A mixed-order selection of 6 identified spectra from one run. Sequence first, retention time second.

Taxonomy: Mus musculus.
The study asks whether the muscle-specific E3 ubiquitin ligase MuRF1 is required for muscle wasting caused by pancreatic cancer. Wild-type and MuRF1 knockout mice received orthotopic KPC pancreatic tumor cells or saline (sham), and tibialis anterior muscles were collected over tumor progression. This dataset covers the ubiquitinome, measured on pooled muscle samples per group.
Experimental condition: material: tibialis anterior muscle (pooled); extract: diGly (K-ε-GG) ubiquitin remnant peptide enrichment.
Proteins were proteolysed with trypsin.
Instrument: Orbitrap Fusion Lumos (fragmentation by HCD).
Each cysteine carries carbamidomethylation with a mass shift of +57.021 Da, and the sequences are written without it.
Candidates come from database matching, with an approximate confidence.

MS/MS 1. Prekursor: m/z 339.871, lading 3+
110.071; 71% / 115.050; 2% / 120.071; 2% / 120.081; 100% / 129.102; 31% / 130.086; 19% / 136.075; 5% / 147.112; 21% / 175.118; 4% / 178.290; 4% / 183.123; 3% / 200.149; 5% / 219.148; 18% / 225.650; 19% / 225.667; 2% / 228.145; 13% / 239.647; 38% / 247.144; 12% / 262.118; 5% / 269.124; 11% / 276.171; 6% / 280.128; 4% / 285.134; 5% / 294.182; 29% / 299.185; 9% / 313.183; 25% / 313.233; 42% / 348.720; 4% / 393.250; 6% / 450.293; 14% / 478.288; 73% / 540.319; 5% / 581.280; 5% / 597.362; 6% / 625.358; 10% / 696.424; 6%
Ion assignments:
147.112 y1 +K
294.182 y2 +F
393.250 y3 +V
540.319 y4 +F
228.145 b2 +RA
478.288 b4 +LH
239.647 b4^2+
625.358 b5 +F
313.183 b5^2+
129.102 y1-H2O
130.086 y1-NH3
276.171 y2-H2O
200.149 a2
313.233 a3
450.293 a4
597.362 a5
219.148 internal FV-CO
247.144 internal FV
285.134 internal HF
110.071 imm. H
120.081 imm. F
Sequence: RALHFVFK, probability 0.99
tR = 43.5 min

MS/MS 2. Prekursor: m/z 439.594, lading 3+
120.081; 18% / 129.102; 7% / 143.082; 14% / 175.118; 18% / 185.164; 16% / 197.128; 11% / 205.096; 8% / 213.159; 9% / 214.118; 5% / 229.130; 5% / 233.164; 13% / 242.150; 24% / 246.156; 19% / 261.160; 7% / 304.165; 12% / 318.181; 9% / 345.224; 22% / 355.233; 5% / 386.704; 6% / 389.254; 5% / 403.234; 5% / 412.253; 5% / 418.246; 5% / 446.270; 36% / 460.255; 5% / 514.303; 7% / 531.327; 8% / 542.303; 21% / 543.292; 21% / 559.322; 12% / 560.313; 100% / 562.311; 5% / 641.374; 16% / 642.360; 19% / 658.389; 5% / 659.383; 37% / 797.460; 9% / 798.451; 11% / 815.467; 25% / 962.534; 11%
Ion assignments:
175.118 y1 +R
246.156 y2 +A
345.224 y3 +V
446.270 y4 +T
560.313 y5 +N
659.383 y6 +V
815.467 y8 +GV
962.534 y9 +F
143.082 b2 +AA
242.150 b3 +V
355.233 b4 +L
559.322 b6 +FG
658.389 b7 +V
229.130 y2-NH3
542.303 y5-H2O
543.292 y5-NH3
641.374 y6-H2O
642.360 y6-NH3
797.460 y8-H2O
798.451 y8-NH3
531.327 a6
185.164 internal VL-CO
205.096 internal FG
213.159 internal VL
214.118 internal VN
233.164 internal LF-CO
261.160 internal LF
304.165 internal FGV
318.181 internal LFG
403.234 internal FGVV
120.081 imm. F
Sequence: AAVLFGVVNTVAR, probability 0.99
tR = 67.7 min

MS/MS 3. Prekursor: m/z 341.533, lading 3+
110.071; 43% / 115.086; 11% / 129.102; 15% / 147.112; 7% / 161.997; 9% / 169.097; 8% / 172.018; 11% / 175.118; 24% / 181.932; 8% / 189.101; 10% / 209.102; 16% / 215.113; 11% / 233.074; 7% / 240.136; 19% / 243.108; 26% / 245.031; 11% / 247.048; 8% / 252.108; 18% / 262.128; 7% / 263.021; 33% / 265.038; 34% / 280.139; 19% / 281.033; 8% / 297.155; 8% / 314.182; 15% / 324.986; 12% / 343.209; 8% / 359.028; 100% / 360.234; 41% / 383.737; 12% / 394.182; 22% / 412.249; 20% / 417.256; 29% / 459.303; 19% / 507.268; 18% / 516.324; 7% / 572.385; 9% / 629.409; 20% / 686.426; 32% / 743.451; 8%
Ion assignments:
175.118 y1 +R
417.256 y2 +K(+114.04)
516.324 y3 +V
629.409 y4 +L
743.451 y5 +N
280.139 b3 +AAH
394.182 b4 +N
507.268 b5 +L
262.128 b3-H2O
115.086 a2
110.071 imm. H
Sequence: AAHNLVK(+114.04)R, probability 0.99
tR = 16.2 min

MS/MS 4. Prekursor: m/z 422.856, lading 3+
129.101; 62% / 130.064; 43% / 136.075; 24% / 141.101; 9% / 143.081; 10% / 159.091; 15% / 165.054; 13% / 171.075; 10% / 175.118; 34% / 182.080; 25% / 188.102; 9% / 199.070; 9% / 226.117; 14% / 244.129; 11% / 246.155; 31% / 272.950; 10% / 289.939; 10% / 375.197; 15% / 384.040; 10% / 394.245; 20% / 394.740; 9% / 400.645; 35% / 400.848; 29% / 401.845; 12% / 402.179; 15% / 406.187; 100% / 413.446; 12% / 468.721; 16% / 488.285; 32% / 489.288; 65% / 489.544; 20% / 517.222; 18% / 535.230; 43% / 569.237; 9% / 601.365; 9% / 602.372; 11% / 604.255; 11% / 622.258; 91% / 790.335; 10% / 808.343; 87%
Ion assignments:
175.118 y1 +R
246.155 y2 +A
406.187 y3 +C
535.230 y4 +E
622.258 y5 +S
808.343 y6 +W
468.721 y7^2+ +K
517.222 y4-H2O
604.255 y5-H2O
790.335 y6-H2O
199.070 b2-NH3
188.102 a2
244.129 internal DK
159.091 imm. W
Sequence: NTDKWSECAR, probability 0.99
tR = 23.8 min

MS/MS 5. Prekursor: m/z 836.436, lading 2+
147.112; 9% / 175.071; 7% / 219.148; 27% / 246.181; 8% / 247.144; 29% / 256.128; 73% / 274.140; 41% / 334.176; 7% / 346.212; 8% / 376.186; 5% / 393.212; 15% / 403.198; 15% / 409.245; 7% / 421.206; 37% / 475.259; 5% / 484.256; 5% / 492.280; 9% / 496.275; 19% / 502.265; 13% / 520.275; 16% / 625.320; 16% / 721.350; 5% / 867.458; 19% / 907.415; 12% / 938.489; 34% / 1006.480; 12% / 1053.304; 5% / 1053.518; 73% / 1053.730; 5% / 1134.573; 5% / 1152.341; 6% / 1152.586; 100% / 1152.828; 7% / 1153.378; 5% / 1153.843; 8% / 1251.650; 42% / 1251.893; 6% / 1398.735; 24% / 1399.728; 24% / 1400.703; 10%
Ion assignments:
147.112 y1 +K
246.181 y2 +V
409.245 y3 +Y
496.275 y4 +S
625.320 y5 +E
867.458 y6 +K(+114.04)
938.489 y7 +A
1053.518 y8 +D
1152.586 y9 +V
1251.650 y10 +V
1398.735 y11 +F
175.071 b2 +SS
274.140 b3 +V
421.206 b4 +F
520.275 b5 +V
1134.573 y9-H2O
256.128 b3-H2O
403.198 b4-H2O
502.265 b5-H2O
393.212 a4
492.280 a5
219.148 internal VF-CO
247.144 internal VF
334.176 internal SVF
346.212 internal VFV
1399.728 y11 13C
Sequence: SSVFVVDAK(+114.04)ESYVK, probability 0.99
tR = 49.3 min

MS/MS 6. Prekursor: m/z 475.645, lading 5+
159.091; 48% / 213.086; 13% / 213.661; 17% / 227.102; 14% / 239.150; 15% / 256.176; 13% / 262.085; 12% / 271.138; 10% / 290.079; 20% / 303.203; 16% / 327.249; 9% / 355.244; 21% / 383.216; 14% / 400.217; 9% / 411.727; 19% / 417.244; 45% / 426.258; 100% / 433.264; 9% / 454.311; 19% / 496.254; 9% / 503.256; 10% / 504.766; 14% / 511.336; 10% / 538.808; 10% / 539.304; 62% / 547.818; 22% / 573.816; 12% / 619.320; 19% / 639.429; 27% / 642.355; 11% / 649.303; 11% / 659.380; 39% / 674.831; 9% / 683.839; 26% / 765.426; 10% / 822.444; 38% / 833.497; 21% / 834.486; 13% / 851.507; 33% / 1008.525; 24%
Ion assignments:
303.203 y3 +GVK
417.244 y4 +N
659.380 y5 +K(+114.04)
822.444 y6 +Y
411.727 y6^2+
1008.525 y7 +W
504.766 y7^2+
649.303 y9^2+ +CE
256.176 b2 +VR
355.244 b3 +V
454.311 b4 +V
511.336 b5 +G
639.429 b6 +K
851.507 b8 +PD
426.258 b8^2+
539.304 b10^2+ +PE
619.320 b11^2+ +C
683.839 b12^2+ +E
400.217 y4-NH3
642.355 y5-NH3
496.254 y7-NH3^2+
239.150 b2-NH3
833.497 b8-H2O
834.486 b8-NH3
674.831 b12-H2O^2+
327.249 a3
213.086 internal PD
227.102 internal PE
262.085 internal EC-CO
271.138 internal NGV
290.079 internal EC
159.091 imm. W
Sequence: VRVVGKPDPECEWYK(+114.04)NGVK, probability 0.99
tR = 40.5 min